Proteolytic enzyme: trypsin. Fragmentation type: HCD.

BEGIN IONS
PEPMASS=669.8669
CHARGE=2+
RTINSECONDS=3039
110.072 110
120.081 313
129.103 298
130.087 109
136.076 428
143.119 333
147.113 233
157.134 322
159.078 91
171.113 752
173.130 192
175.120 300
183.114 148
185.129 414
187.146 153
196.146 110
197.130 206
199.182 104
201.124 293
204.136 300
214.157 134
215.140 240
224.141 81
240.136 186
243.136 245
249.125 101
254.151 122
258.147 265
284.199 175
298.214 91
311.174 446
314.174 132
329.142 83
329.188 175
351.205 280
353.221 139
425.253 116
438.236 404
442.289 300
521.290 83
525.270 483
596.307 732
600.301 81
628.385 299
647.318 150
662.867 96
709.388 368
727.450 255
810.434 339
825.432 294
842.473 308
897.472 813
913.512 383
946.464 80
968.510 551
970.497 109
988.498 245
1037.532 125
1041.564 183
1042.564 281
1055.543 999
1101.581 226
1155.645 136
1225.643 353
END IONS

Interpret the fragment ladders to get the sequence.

Taking the precursor at m/z 669.8669 with its charge of 2+, we get a neutral mass of 1337.719 Da.

The y ions, taken from the C-terminus, build up from water plus a proton (19.018):
y1 147.113: +128.095 = K
y2 204.136: +57.023 = G
y3 351.205: +147.069 = F
y4 438.236: +87.031 = S
y5 525.270: +87.034 = S
y6 596.307: +71.037 = A
y7 709.388: +113.081 = L/I
y8 810.434: +101.046 = T
y9 897.472: +87.038 = S
y10 968.510: +71.038 = A
y11 1055.543: +87.033 = S
y13 1225.643: +170.100 = a gap, perhaps A + V, or G + L/I
The whole peptide (MH+) lies 113.08 above the last y ion, matching L/I

Take a proton (1.007) as the start and read the b series from the N-terminus:
b2 171.113: +170.106 = a gap, perhaps A + V, or G + L/I
b3 284.199: +113.086 = L/I

b 171.113 plus y 1225.643 differs from the neutral mass plus two protons by 57.02 = G

Calculated mass 1337.719 Da; matched peptide IGLSASTIASSFGK. Caveat: nothing in these steps tells L from I.

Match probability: 99%
Peak assignments:
120.081  imm(F)
129.103  y1-H2O+
130.087  y1-NH3+
143.119  a2+
147.113  y1+
157.134  internal IA-CO
159.078  internal SA
171.113  b2+
173.130  internal LS-CO
183.114  internal LS-H2O
185.129  internal IA
187.146  internal TI-CO
197.130  internal TI-H2O
201.124  internal LS
204.136  y2+
215.140  internal TI
240.136  internal GLS-H2O
258.147  internal GLS
284.199  b3+
351.205  y3+
353.221  b4-H2O+
438.236  y4+
525.270  y5+
596.307  y6+
709.388  y7+
810.434  y8+
897.472  y9+
968.510  y10+
1037.532  y11-H2O+
1055.543  y11+
1225.643  y13+